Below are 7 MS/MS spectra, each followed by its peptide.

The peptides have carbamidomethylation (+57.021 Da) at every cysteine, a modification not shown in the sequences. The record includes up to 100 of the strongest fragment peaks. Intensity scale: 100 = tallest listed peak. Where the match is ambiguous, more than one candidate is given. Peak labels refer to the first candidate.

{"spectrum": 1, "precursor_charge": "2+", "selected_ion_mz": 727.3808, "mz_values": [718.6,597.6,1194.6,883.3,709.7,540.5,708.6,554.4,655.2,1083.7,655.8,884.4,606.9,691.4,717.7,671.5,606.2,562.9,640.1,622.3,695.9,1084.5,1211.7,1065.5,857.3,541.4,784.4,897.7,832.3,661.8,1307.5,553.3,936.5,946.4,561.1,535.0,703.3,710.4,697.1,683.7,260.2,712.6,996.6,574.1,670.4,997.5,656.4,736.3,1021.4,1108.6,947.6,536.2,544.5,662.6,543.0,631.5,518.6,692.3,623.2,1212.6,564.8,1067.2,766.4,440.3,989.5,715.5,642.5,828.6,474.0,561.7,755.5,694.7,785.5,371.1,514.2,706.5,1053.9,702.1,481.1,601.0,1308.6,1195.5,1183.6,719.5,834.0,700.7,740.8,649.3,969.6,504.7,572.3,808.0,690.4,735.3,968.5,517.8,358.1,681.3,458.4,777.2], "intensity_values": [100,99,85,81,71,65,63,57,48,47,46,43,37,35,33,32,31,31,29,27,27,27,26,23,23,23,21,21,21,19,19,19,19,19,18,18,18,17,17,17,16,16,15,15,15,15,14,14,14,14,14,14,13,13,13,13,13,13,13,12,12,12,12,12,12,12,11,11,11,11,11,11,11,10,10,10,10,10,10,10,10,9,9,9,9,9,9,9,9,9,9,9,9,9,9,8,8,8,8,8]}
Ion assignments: 260.2 -> y2 | 371.1 -> b3 | 440.3 -> b4-18 | 553.3 -> b5-18 | 554.4 -> b5-17 | 606.2 -> y10^2 | 655.2 -> y5 | 670.4 -> b6 | 718.6 -> parent-18^2 | 784.4 -> y6 | 785.5 -> y6 13C | 883.3 -> y7 | 884.4 -> y7 13C | 936.5 -> b8 | 996.6 -> y8 | 1065.5 -> b9 | 1083.7 -> y9 | 1194.6 -> b10 | 1195.5 -> b10 13C | 1211.7 -> y10 | 1212.6 -> y10 13C
Ranking:
* LEQSIVEHEELK: very strong, 99%
Chemical formula: C63H104N16O23 | Intensity explained: 33%

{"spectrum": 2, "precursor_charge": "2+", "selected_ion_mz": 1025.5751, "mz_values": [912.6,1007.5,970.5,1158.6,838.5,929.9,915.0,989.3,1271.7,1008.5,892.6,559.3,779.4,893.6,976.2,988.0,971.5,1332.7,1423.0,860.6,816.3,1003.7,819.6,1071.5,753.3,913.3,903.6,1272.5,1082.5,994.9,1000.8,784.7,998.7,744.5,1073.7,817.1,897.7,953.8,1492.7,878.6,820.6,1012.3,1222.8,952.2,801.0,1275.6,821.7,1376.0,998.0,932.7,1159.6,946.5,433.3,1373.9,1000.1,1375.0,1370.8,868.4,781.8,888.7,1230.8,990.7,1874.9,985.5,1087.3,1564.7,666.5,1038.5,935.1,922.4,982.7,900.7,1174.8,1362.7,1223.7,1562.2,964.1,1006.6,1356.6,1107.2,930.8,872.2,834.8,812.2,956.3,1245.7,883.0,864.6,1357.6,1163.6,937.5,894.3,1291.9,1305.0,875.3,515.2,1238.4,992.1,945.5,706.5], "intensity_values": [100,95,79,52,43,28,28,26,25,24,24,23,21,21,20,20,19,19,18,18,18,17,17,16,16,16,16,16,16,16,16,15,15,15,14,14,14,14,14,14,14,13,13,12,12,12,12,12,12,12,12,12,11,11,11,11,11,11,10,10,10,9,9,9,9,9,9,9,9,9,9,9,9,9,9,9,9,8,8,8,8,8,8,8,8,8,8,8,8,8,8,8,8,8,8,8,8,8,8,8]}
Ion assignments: 559.3 -> y5 | 779.4 -> b7 | 864.6 -> a8 | 875.3 -> b8-17 | 892.6 -> b8 | 912.6 -> y17^2 | 970.5 -> y9 | 971.5 -> y9 13C | 1071.5 -> y10 | 1158.6 -> y11 | 1271.7 -> y12 | 1272.5 -> y12 13C | 1362.7 -> b13 | 1370.8 -> y13
Ranking:
* IIPDLQVISTPNAEPTLTK: very strong, 99%
Chemical formula: C92H156N22O30 | Intensity explained: 26%

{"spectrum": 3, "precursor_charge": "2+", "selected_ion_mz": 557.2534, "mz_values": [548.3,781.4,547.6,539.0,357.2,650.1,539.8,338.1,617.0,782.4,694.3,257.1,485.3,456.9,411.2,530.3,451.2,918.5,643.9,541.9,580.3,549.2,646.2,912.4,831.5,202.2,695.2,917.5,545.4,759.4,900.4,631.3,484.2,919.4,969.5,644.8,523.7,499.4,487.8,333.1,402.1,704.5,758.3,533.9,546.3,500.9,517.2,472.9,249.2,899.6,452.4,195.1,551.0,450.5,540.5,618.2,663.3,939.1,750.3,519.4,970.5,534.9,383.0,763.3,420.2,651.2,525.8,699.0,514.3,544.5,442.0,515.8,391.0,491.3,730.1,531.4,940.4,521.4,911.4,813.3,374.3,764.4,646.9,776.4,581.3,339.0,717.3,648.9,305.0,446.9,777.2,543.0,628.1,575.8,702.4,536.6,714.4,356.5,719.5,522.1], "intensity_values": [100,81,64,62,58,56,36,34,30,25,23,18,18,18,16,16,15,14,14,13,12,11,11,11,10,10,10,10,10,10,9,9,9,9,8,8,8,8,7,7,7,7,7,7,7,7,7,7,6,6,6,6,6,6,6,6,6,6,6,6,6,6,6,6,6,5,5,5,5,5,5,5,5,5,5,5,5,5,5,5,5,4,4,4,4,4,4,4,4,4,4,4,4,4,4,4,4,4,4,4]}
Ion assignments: 202.2 -> b3 | 333.1 -> b4 | 338.1 -> y2 | 402.1 -> b5-18 | 451.2 -> y3 | 452.4 -> y3 13C | 456.9 -> y7^2 | 485.3 -> y8^2 | 517.2 -> b6-17 | 548.3 -> parent-18^2 | 580.3 -> y4 | 581.3 -> y4 13C | 646.2 -> b7-17 | 663.3 -> b7 | 694.3 -> y5 | 695.2 -> y5 13C | 758.3 -> b8-18 | 763.3 -> y6-18 | 776.4 -> b8 | 781.4 -> y6 | 782.4 -> y6 13C | 912.4 -> y7 | 969.5 -> y8 | 970.5 -> y8 13C
Ranking:
* SGGMSNELYR: very strong, 99%
Chemical formula: C45H72N14O17S | Intensity explained: 36%

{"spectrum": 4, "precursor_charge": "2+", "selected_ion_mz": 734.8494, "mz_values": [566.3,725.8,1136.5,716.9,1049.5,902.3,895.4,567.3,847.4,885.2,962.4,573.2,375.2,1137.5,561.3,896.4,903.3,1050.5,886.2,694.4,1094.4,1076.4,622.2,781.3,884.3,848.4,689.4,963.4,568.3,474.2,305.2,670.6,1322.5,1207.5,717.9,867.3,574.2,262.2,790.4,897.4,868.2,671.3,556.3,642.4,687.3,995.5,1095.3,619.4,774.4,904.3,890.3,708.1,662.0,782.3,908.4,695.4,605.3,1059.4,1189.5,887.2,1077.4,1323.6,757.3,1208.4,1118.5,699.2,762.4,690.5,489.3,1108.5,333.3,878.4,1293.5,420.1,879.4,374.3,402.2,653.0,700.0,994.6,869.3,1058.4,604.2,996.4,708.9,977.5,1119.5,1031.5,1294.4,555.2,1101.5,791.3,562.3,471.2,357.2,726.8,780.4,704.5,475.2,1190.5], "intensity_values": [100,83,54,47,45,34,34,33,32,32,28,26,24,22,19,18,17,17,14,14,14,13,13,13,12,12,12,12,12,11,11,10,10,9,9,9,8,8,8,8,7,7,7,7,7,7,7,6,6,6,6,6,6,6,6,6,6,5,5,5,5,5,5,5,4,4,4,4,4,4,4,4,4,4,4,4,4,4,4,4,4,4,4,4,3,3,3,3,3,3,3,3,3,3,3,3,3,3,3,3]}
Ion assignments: 262.2 -> y2 | 305.2 -> a4 | 357.2 -> y3-18 | 375.2 -> y3 | 402.2 -> b5-18 | 420.1 -> b5 | 474.2 -> y4 | 475.2 -> y4 13C | 489.3 -> b6-18 | 561.3 -> y5 | 562.3 -> y5 13C | 604.2 -> b7-18 | 622.2 -> b7 | 689.4 -> y6 | 690.5 -> y6 13C | 725.8 -> parent-18^2 | 780.4 -> b9 | 790.4 -> y7 | 791.3 -> y7 13C | 847.4 -> y8 | 848.4 -> y8 13C | 890.3 -> b10-18 | 908.4 -> b10 | 962.4 -> y9 | 963.4 -> y9 13C | 977.5 -> b11-18 | 995.5 -> b11 | 996.4 -> b11 13C | 1031.5 -> y10-18 | 1049.5 -> y10 | 1050.5 -> y10 13C | 1076.4 -> b12-18 | 1094.4 -> b12 | 1095.3 -> b12 13C | 1118.5 -> y11-18 | 1136.5 -> y11 | 1137.5 -> y11 13C | 1189.5 -> b13-18 | 1207.5 -> b13 | 1208.4 -> b13 13C | 1322.5 -> b14
Ranking:
* AGGFSSDGTQSVLDK: very strong, 99%
Chemical formula: C61H97N17O25 | Intensity explained: 46%

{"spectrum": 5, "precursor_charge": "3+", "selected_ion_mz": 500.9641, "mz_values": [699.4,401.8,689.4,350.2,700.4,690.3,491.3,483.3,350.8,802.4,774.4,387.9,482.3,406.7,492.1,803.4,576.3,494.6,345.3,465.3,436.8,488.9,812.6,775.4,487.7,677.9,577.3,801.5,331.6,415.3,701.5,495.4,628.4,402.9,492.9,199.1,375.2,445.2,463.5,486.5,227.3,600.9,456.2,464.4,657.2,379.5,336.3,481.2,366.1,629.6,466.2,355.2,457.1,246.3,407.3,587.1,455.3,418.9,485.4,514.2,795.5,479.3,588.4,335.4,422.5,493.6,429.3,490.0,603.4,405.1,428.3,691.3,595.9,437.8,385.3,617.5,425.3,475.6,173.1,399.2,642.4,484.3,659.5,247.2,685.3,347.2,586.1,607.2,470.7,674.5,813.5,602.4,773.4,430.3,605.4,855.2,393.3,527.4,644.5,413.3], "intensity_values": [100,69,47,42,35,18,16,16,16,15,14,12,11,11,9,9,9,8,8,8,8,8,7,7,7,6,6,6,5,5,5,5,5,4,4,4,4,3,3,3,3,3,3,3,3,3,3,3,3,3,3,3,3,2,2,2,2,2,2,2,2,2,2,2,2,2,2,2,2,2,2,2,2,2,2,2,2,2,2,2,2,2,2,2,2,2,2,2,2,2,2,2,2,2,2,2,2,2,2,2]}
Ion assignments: 246.3 -> y2 | 345.3 -> b7^2 | 350.2 -> y6^2 | 355.2 -> b4-17 | 375.2 -> y3 | 401.8 -> b8^2 | 406.7 -> y7^2 | 429.3 -> b5 | 576.3 -> b6 | 689.4 -> b7 | 690.3 -> b7 13C | 699.4 -> y6 | 700.4 -> y6 13C | 802.4 -> b8 | 803.4 -> b8 13C | 812.6 -> y7 | 813.5 -> y7 13C
Ranking:
* KGSVGFILPNLEVK: very strong, 99%
Chemical formula: C70H117N17O19 | Intensity explained: 54%

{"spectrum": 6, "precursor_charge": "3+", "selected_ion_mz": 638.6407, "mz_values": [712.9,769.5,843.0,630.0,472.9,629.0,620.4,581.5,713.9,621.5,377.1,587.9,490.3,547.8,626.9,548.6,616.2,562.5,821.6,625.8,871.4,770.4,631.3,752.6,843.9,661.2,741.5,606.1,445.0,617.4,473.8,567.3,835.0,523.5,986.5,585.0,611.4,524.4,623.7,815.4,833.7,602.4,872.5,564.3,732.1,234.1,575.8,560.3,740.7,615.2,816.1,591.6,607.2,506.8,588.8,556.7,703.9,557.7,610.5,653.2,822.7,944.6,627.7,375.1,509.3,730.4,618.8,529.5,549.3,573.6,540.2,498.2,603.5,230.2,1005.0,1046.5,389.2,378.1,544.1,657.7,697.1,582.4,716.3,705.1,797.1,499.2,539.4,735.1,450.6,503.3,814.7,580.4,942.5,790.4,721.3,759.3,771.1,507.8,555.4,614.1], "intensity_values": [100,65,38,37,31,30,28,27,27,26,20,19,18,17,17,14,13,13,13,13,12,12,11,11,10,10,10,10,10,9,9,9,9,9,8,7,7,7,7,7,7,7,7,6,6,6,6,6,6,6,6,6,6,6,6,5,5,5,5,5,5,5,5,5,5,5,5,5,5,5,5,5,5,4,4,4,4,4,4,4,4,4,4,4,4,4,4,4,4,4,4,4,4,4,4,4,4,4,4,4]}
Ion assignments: 230.2 -> b2 | 377.1 -> b3 | 378.1 -> b3 13C | 490.3 -> b4 | 503.3 -> y4 | 562.5 -> y14^3 | 587.9 -> y10^2 | 631.3 -> y11^2 | 653.2 -> b5 | 712.9 -> y12^2 | 769.5 -> y13^2 | 843.0 -> y14^2 | 1046.5 -> y9
Ranking:
* DNFIYSKPSIDMQAER: very strong, 99%
Chemical formula: C83H128N22O28S | Intensity explained: 29%

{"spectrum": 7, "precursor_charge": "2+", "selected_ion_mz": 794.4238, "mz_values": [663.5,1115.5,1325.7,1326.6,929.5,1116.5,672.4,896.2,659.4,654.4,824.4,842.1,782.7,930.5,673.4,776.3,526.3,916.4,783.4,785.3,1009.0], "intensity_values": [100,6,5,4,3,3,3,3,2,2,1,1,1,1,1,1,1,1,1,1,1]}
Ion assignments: 663.5 -> y11^2 | 672.4 -> y6 | 673.4 -> y6 13C | 916.4 -> b7 | 929.5 -> y8 | 930.5 -> y8 13C | 1115.5 -> y9 | 1116.5 -> y9 13C
Ranking:
* YVPIWEQPLSEVK: strong, 90%
Chemical formula: C76H114N16O21 | Intensity explained: 83%

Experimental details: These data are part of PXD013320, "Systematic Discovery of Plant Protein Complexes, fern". Species: Ceratopteris richardii. The proteins underwent trypsin digestion. MS/MS acquired on Orbitrap Fusion. Fragment m/z values are accurate only to about 0.5.